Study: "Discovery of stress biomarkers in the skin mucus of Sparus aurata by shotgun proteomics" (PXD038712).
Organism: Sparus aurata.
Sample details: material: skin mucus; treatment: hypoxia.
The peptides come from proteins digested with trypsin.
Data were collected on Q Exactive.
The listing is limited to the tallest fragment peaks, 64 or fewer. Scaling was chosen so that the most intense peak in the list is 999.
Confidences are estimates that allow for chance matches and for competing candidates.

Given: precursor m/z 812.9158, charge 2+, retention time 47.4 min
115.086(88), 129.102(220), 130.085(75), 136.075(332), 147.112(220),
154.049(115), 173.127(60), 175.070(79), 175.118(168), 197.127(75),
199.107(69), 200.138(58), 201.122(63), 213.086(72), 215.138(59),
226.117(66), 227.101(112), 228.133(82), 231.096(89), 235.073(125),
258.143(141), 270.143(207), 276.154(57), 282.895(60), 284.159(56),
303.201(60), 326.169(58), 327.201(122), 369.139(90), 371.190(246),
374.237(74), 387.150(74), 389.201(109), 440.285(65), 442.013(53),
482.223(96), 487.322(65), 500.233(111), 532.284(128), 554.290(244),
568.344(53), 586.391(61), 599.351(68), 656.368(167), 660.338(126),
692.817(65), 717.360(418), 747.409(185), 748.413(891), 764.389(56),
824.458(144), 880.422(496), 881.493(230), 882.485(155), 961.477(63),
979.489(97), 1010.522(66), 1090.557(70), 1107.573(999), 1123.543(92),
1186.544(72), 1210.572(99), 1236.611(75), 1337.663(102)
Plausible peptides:
* SSITEPEGPAGPNIQK, 99%
Modified residues: none; Chemical formula: C69H113N19O26; Error: +4.1 ppm; Intensity explained: 50%; Bonds covered: 9 of 15; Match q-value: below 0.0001
Peak labels:
* 1107.57 = y11
* 717.36 = y14-NH3^2+
* 371.19 = b4-H2O
* 554.29 = y11^2+
* 147.11 = y1
* 129.10 = y1-H2O
* 270.14 = b3-H2O
* 656.37 = y6
* 824.46 = y8
* 258.14 = y2-NH3
* 227.10 = internal-EP
* 500.23 = b5-H2O
* 389.20 = b4
* 1337.66 = y13
* 231.10 = internal-TE
* 228.13 = internal-NI
* 175.07 = b2
* 1236.61 = y12
* 197.13 = internal-IT-H2O
* 130.09 = y1-NH3
* 213.09 = internal-TE-H2O
* 1090.56 = y11-NH3
* 199.11 = internal-EP-CO
* 599.35 = y5
* 226.12 = internal-GPA
* 1010.52 = y10
* 201.12 = internal-SI
* 173.13 = internal-SI-CO
* 215.14 = internal-IT
* 200.14 = internal-NI-CO